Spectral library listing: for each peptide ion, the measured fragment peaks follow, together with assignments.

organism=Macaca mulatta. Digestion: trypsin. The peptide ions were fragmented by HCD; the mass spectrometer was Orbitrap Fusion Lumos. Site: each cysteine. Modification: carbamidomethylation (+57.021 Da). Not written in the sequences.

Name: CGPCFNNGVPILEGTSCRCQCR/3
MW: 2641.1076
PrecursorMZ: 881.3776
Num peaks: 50
175.119 88 y1+
178.199 89
178.218 447
205.213 46
211.505 44
218.061 48 b2+
230.097 142 int(PC-CO)
254.800 46
258.091 180 int(PC)
278.185 51
288.157 46
315.114 224 b3+
332.140 88
339.730 55
405.167 61
436.130 64
458.123 59
475.149 74 b4+
519.204 68 int(PCFN)
592.744 156 y9++
594.216 62
688.562 52
713.818 52
736.251 83 b6+
769.899 50
803.354 101
809.026 281 y20+++
809.542 57
810.867 67
818.874 999 y13++
868.413 86 y14++
868.919 118 y14++ M+1
869.711 61
875.695 80 p-NH3+++
896.917 514 y15++
945.430 63 y16-NH3++
946.440 64
952.939 53
953.941 279 y16++
1002.447 124 y17-NH3++
1010.960 765 y17++
1075.974 71 y18-NH3++
1076.483 152 y18-NH3++ M+1
1084.497 568 y18++
1156.504 99
1164.506 181 y19++
1165.011 295 y19++ M+1
1213.042 217 y20++
1234.563 73
1241.552 67 y21++
Confidence in the match: firm, 99%

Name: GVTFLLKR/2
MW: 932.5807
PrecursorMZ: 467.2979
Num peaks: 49
110.071 31
117.312 28
120.081 198 F immonium
123.060 37
123.791 31
129.102 999 a2+
130.086 54
133.060 81
147.113 87
157.097 327 b2+
175.119 226 y1+
178.202 253
178.222 313
183.150 50
187.089 47
189.106 100
199.181 126
201.125 42 int(VT)
213.123 61
221.129 261 int(TF-CO)
240.135 156 b3-H2O+
246.181 42
249.123 127 int(TF)
258.145 201 b3+
278.101 84
287.776 51
303.216 111 y2+
319.175 60
338.729 163 y5++
348.093 49
353.221 80
387.206 88 b4-H2O+
389.253 444 y6++
411.101 46
416.299 374 y3+
429.781 60 y7-H2O++
433.161 82
445.183 72
458.296 77 p-H2O++
529.383 690 y4+
547.286 80
555.138 49
676.451 539 y5+
706.363 57
707.320 210
708.333 75
777.499 993 y6+
836.463 54
864.502 51
Confidence in the match: firm, 99%